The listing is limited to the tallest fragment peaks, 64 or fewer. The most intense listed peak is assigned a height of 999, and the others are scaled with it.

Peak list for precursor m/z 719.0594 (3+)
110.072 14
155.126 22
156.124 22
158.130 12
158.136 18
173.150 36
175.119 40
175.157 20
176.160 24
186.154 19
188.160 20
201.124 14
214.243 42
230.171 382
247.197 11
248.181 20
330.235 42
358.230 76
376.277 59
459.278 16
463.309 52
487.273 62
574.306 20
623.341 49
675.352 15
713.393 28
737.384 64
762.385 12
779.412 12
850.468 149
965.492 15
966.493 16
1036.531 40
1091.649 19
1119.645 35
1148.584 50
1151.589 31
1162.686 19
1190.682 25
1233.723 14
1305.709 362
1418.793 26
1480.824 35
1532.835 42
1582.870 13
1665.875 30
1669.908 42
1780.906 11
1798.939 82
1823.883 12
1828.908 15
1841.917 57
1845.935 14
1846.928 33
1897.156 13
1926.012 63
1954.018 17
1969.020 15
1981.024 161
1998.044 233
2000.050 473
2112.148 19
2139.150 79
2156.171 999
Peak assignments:
| m/z | ion |
|---|---|
| 376.277 | y1 |
| 463.309 | y2 |
| 623.341 | y3 |
| 737.384 | y4 |
| 850.468 | y5 |
| 965.492 | y6 |
| 1036.531 | y7 |
| 1480.824 | y9 |
| 358.230 | b1 |
| 487.273 | b2 |
| 574.306 | b3 |
| 675.352 | b4 |
| 762.385 | b5 |
| 1119.645 | b6 |
| 1190.682 | b7 |
| 1305.709 | b8 |
| 1418.793 | b9 |
| 1532.835 | b10 |
| 1780.906 | y12-NH3 |
| 330.235 | a1 |
| 459.278 | a2 |
| 1091.649 | a6 |
| 1162.686 | a7 |
| 230.171 | cleaved tag |
| 966.493 | y6 iso1 |
Peptide: [TMT6plex]-QESTSK[TMT6plex]ADLNC[Carbamidomethyl]SK[TMT6plex]
Chance of being right: 0.99
Modified residues: a TMT 6/10/11-plex tag on the N-terminus, a TMT 6/10/11-plex tag on K6, carbamidomethylation on C11 and a TMT 6/10/11-plex tag on K13; Formula: C81[13C]12H158N21[15N]3O31S; Cleavages seen: 12 of 12; Protein match: ORC ubiquitin ligase 1 (OBI1, Q5W0B1); Species: Homo sapiens; Neutral mass: 2154.156 Da; Order taken from the database: none

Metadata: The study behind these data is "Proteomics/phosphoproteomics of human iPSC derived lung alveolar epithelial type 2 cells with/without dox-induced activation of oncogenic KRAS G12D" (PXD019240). Species sampled: Homo sapiens. Sample conditions: strain: iPSC line with NKX2-1 GFP and SFTPC tdTomato reporters; material: iPSC-derived alveolar epithelial type 2 cells; genotype: doxycycline-inducible KRAS G12D in AAVS1; extract: whole proteome; tmt mix: doxycycline vs vehicle. Digestion of the proteins employed trypsin. Measured on Q Exactive HF-X. Processing: isotope clusters collapsed and converted to charge 1; other peaks left as measured.